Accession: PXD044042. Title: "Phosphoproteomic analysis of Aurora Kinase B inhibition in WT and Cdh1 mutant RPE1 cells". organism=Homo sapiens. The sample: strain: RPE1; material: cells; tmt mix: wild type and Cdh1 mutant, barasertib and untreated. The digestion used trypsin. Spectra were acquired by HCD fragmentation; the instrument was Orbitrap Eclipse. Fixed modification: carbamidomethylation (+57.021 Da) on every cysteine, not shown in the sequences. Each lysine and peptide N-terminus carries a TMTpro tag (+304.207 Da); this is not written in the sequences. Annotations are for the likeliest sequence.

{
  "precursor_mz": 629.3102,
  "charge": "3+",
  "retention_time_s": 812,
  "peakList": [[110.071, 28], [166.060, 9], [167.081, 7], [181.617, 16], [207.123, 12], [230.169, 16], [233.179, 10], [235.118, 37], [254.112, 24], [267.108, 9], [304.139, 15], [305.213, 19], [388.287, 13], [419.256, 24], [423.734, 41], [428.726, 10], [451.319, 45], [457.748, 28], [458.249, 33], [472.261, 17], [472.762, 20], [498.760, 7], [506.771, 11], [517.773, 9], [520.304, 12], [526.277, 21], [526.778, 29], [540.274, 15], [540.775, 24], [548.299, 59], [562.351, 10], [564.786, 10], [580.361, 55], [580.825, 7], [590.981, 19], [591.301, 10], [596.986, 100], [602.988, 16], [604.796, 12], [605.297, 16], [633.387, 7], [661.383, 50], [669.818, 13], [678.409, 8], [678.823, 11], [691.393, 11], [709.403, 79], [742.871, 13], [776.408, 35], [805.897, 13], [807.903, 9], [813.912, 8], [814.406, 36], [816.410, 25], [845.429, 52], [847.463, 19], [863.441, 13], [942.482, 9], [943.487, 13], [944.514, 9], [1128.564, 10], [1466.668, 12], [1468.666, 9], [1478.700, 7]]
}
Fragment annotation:
* 451.319 = y1 +K
* 580.361 = y2 +E
* 709.403 = y3 +E
* 423.734 = y4++ +H
* 472.261 = y5++ +P
* 669.818 = y8++ +LDS[Phospho]
* 419.256 = b1 +N
* 548.299 = b2 +E
* 661.383 = b3 +L
* 776.408 = b4 +D
* 562.351 = y2-H2O
* 691.393 = y3-H2O
* 506.771 = y6-H3PO4++
* 845.429 = b5-H3PO4
* 942.482 = b6-H3PO4
* 540.274 = b7-H3PO4++
* 604.796 = b8-H3PO4++
* 520.304 = a2
* 633.387 = a3
* 207.123 = internal PH-CO
* 235.118 = internal PH
* 267.108 = internal HE
* 110.071 = imm H
* 305.213 = tag ion
* 472.762 = y5++ isotope
* 605.297 = b8-H3PO4++ isotope
Leading candidate: NELDS[Phospho]PHEEK
Probability correct: 99%
Precursor mass error: -1.5 ppm | Intensity explained: 52% | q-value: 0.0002 | From protein: tRNA methyltransferase 10 homolog A (TRMT10A, Q8TBZ6) | Position in protein: 314-323 | Organism: Homo sapiens | Neutral mass: 1884.909 Da | Residues the ladder does not order: none